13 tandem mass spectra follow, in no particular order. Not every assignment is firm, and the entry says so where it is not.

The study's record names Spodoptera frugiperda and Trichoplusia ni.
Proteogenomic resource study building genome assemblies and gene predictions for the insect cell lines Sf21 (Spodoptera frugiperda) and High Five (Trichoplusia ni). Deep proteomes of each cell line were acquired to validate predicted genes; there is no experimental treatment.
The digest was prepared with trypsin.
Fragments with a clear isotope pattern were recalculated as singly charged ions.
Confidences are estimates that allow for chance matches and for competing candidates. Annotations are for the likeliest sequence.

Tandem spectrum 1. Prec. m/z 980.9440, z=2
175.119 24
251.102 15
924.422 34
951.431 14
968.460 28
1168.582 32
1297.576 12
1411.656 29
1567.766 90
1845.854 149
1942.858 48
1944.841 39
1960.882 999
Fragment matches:
175.119 → y1
968.460 → y8
1168.582 → y10
1411.656 → y12
1567.766 → y13
1845.854 → y15
951.431 → y8-NH3
251.102 → a2
1960.882 → parent
Likeliest peptide: DYDRNESINSMSNFLR [probable]

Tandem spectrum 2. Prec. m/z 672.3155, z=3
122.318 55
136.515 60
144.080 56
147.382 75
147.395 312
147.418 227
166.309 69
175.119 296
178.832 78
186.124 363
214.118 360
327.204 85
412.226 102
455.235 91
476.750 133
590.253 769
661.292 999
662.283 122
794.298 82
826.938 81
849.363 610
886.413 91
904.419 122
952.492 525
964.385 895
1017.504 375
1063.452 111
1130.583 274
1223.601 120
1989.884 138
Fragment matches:
175.119 → y1
590.253 → y5
661.292 → y6
849.363 → y8
964.385 → y9
1063.452 → y10
412.226 → b7++
952.492 → b8
476.750 → b8++
1223.601 → b11
Likeliest peptide: KHVLVMDEVDGMAGNEDR [probable]

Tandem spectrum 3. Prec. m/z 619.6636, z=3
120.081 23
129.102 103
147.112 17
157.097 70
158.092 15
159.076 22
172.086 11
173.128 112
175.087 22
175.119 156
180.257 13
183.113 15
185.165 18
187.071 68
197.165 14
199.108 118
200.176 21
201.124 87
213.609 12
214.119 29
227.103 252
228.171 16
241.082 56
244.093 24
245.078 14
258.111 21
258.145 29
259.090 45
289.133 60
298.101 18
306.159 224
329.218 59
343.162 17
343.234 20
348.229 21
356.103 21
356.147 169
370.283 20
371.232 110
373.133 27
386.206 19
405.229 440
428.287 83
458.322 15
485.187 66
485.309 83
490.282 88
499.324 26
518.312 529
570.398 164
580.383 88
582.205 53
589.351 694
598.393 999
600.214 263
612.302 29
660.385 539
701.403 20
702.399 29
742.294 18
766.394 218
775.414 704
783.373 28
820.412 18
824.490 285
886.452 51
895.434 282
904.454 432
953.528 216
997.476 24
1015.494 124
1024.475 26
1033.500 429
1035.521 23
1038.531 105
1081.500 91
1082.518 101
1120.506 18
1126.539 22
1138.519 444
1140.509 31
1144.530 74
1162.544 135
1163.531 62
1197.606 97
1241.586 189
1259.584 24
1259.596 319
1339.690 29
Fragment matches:
175.119 → y1
306.159 → y2
405.229 → y3
518.312 → y4
589.351 → y5
660.385 → y6
775.414 → y7
904.454 → y8
1033.500 → y9
1162.544 → y10
1259.596 → y11
228.171 → b2
329.218 → b3
428.287 → b4
485.309 → b5
598.393 → b6
348.229 → b7++
824.490 → b8
953.528 → b9
1197.606 → b11
158.092 → y1-NH3
289.133 → y2-NH3
886.452 → y8-H2O
1015.494 → y9-H2O
1144.530 → y10-H2O
1241.586 → y11-H2O
580.383 → b6-H2O
200.176 → a2
570.398 → a6
129.102 → internal-VG-CO
157.097 → internal-VG
159.076 → internal-DA-CO
173.128 → internal-VT-CO
183.113 → internal-VT-H2O
187.071 → internal-DA
199.108 → internal-PE-CO
201.124 → internal-VT
227.103 → internal-PE
245.078 → internal-ED
258.111 → internal-DAA
258.145 → internal-TVG
356.147 → internal-PEE
371.232 → internal-TVGL
485.187 → internal-PEEE
600.214 → internal-PEEED
Likeliest peptide: KVTVGLPEEEDAALVMR [confident]

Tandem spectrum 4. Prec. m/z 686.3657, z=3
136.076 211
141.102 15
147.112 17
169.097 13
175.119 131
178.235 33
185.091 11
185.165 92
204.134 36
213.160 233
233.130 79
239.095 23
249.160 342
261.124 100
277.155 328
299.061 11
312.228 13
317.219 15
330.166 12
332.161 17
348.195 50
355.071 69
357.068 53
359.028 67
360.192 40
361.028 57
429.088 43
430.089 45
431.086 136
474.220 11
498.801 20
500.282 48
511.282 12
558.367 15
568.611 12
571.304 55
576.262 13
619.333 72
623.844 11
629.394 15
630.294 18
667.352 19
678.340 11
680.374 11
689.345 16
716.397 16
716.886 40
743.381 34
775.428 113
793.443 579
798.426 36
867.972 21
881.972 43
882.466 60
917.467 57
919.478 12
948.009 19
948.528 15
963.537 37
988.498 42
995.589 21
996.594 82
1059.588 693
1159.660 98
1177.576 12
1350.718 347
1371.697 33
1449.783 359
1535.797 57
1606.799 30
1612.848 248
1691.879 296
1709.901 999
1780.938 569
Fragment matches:
175.119 → y1
500.282 → y4
793.443 → y6
511.282 → y8++
1350.718 → y11
1449.783 → y12
1612.848 → y13
1709.901 → y14
1780.938 → y15
277.155 → b2
348.195 → b3
775.428 → y6-H2O
667.352 → y11-NH3++
716.397 → y12-H2O++
716.886 → y12-NH3++
1691.879 → y14-H2O
881.972 → y15-H2O++
882.466 → y15-NH3++
249.160 → a2
141.102 → internal-AP-CO
169.097 → internal-AP
233.130 → internal-PY-CO
261.124 → internal-PY
330.166 → internal-SEI
332.161 → internal-APY
360.192 → internal-PYV
136.076 → imm Y
Likeliest peptide: YLAPYVSEIIDHRPIDR [confident]

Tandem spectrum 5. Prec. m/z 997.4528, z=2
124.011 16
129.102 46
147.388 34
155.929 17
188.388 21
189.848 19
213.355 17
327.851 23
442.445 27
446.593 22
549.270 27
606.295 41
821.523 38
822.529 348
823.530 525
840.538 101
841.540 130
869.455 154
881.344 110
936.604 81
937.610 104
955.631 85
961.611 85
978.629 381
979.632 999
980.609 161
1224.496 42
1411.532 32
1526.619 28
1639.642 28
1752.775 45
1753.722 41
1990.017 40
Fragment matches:
549.270 → y4
606.295 → y5
881.344 → y7
1224.496 → y10
1639.642 → y13
129.102 → y1-H2O
Likeliest peptide: KILNDWDEVC(cam)DGC(cam)IEK [probable]

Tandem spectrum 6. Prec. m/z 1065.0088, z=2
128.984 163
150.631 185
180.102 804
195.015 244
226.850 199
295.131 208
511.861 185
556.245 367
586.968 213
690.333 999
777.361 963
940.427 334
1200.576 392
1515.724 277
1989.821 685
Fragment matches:
690.333 → y6
777.361 → y7
940.427 → y8
1200.576 → y10
1515.724 → y13
Likeliest peptide: LM(ox)PQQSDIFLYSPTEESK [probable]

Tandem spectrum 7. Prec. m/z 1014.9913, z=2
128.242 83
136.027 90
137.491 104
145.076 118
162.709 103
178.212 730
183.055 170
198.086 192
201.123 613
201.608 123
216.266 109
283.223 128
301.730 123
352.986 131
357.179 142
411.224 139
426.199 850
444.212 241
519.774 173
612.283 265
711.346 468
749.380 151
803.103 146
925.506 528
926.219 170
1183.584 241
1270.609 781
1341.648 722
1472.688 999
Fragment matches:
612.283 → y5
711.346 → y6
1183.584 → y11
1270.609 → y12
1341.648 → y13
1472.688 → y14
357.179 → b3
444.212 → b4
426.199 → b4-H2O
201.123 → a2
Likeliest peptide: DIQSLMASSGNTIVASC(cam)FK [probable]

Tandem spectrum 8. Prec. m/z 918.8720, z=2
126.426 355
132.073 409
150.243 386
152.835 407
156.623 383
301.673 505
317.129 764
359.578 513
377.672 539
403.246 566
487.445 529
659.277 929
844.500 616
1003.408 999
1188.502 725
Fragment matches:
659.277 → y5
1003.408 → y8
1188.502 → y10
317.129 → internal-QGM
Likeliest peptide: GSQGMSTNATDQYDM(ox)SK [possible]

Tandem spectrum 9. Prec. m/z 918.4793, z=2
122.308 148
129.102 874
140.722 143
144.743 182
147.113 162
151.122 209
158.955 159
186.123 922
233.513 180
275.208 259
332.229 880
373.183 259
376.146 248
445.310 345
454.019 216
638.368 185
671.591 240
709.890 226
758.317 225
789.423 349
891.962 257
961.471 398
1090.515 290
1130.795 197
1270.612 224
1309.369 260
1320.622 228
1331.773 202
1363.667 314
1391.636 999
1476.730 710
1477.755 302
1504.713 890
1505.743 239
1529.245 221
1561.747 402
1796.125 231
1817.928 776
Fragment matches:
147.113 → y1
275.208 → y2
332.229 → y3
445.310 → y4
373.183 → b3
789.423 → b7
961.471 → b9
1090.515 → b10
1391.636 → b13
1504.713 → b14
1561.747 → b15
129.102 → y1-H2O
1476.730 → a14
186.123 → internal-GK
Likeliest peptide: RTDIFGVGDEETAIGKK [confident]

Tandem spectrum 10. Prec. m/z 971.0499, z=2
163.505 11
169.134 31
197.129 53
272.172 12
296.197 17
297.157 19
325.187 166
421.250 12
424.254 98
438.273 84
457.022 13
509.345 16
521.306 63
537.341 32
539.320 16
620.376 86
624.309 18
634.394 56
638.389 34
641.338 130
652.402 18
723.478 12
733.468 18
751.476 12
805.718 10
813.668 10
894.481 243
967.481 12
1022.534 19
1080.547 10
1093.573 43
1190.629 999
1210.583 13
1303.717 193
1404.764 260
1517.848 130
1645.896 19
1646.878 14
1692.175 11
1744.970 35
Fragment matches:
272.172 → y2
641.338 → y6
894.481 → y9
1022.534 → y10
1093.573 → y11
1190.629 → y12
1303.717 → y13
1404.764 → y14
1517.848 → y15
1645.896 → y16
1744.970 → y17
197.129 → b2
296.197 → b3
424.254 → b4
537.341 → b5
638.389 → b6
751.476 → b7
624.309 → y6-NH3
620.376 → b6-H2O
733.468 → b7-H2O
169.134 → a2
509.345 → a5
723.478 → a7
297.157 → internal-PAQ
325.187 → internal-PVQ
438.273 → internal-PVQL
539.320 → internal-PVQLT
652.402 → internal-PVQLTL
Likeliest peptide: VPVQLTLPAQPGVPGSQPR [confident]

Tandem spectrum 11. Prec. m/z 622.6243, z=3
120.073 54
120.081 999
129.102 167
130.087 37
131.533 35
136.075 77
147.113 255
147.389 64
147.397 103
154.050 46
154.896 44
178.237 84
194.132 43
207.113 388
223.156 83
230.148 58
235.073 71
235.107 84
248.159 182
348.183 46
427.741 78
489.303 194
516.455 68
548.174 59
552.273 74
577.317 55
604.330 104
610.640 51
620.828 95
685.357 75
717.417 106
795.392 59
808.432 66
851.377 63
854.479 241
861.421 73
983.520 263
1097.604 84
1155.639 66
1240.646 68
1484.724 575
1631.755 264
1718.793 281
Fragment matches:
147.113 → y1
248.159 → y2
489.303 → y5
604.330 → y6
717.417 → y7
854.479 → y8
427.741 → y8++
983.520 → y9
577.317 → y11++
1240.646 → y12
620.828 → y12++
685.357 → y13++
1484.724 → y14
1631.755 → y15
1718.793 → y16
235.107 → b2
129.102 → y1-H2O
130.087 → y1-NH3
230.148 → y2-H2O
851.377 → b16-H2O++
207.113 → a2
235.073 → internal-SM(ox)
120.081 → imm F
Likeliest peptide: FSM(ox)DESGIEHLDAGLTK [confident]

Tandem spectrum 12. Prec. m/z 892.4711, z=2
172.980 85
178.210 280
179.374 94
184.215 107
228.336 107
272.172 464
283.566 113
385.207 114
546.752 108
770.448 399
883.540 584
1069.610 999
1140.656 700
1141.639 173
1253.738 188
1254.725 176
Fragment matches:
272.172 → y2
770.448 → y7
883.540 → y8
1069.610 → y9
1140.656 → y10
1253.738 → y11
385.207 → internal-AELA
Likeliest peptide: SAGDAELAWLSAQLVPR [probable]

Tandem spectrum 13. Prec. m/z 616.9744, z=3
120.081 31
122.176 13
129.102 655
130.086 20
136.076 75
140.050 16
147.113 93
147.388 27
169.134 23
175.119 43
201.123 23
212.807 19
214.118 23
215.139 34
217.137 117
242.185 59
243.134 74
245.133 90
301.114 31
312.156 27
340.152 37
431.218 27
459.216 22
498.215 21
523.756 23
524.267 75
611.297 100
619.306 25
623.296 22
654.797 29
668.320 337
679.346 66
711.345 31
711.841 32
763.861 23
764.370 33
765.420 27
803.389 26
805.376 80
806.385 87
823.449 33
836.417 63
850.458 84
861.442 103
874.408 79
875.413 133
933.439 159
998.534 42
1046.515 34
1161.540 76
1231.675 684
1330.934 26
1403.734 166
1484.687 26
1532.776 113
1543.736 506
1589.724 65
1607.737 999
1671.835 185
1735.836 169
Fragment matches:
175.119 → y1
524.267 → y4
611.297 → y5
668.320 → y6
805.376 → y7
933.439 → y8
1046.515 → y9
523.756 → y9++
1161.540 → y10
654.797 → y11++
711.345 → y12++
1607.737 → y14
1735.836 → y15
242.185 → b2
803.389 → b7
1543.736 → b14
1589.724 → y14-H2O
1671.835 → y15-CH4SO
763.861 → b14-NH3++
215.139 → internal-EL-CO
243.134 → internal-EL
120.081 → imm F
711.841 → y12++ isotope
764.370 → b14-NH3++ isotope
Likeliest peptide: LKGELM(ox)DLQHGSAFMR [confident]